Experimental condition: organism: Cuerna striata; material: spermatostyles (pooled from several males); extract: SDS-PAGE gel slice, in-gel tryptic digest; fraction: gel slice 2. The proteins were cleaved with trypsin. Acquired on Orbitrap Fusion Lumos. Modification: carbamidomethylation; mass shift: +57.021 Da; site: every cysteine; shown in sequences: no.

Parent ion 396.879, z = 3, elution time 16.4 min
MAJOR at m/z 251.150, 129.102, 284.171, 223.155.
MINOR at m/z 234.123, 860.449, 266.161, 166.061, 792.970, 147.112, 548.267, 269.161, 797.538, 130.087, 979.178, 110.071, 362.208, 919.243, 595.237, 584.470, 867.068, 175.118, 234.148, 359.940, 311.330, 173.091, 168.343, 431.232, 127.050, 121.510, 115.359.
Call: KEAPSKGEAGSK
Est. probability: 90%
Monoisotopic mass: 1187.6146 Da; Bond coverage: 5 of 11; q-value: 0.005; Protein match: Peptidase M41 FtsH extracellular domain-containing protein (g.2611, A0A1B6FCD8); Location: 76-87; Observed mass: 1187.615 Da
Marked peaks: y1 at 147.112 | y2 at 234.148 | y4 at 362.208 | y6 at 548.267 | y9 at 860.449 | y1-H2O at 129.102 | y1-NH3 at 130.087 | y4-NH3(2+) at 173.091